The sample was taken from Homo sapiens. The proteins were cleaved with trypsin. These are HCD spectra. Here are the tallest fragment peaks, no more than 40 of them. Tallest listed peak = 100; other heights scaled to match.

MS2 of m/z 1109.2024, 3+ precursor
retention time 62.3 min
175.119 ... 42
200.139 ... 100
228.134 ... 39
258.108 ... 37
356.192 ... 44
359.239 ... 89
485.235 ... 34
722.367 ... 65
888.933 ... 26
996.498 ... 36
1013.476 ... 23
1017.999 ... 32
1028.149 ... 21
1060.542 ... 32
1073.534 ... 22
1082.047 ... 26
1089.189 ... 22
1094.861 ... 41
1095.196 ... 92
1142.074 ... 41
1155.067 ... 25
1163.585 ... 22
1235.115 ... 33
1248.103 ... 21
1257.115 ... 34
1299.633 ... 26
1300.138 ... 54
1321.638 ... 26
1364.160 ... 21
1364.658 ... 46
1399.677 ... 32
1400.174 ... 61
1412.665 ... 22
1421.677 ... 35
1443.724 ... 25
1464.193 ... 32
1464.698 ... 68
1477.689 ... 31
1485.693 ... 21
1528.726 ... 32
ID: [+43.0058]-NLQEAEEWYKSKFADLSEAANRNNDALR, probability 90%
Precursor mass error: +2.8 ppm; Bonds covered: 12 of 27; Organism: Homo sapiens; Measured neutral mass: 3324.585 Da
Matched peaks:
175.119	y1
359.239	y3
722.367	y13 2+
888.933	y16 2+
996.498	y18 2+
1060.542	y19 2+
1142.074	y20 2+
1235.115	y21 2+
1299.633	y22 2+
1300.138	y22 2+ M+1
1364.160	y23 2+
1364.658	y23 2+ M+1
1399.677	y24 2+
1400.174	y24 2+ M+1
1443.724	y13
1464.193	y25 2+
1464.698	y25 2+ M+1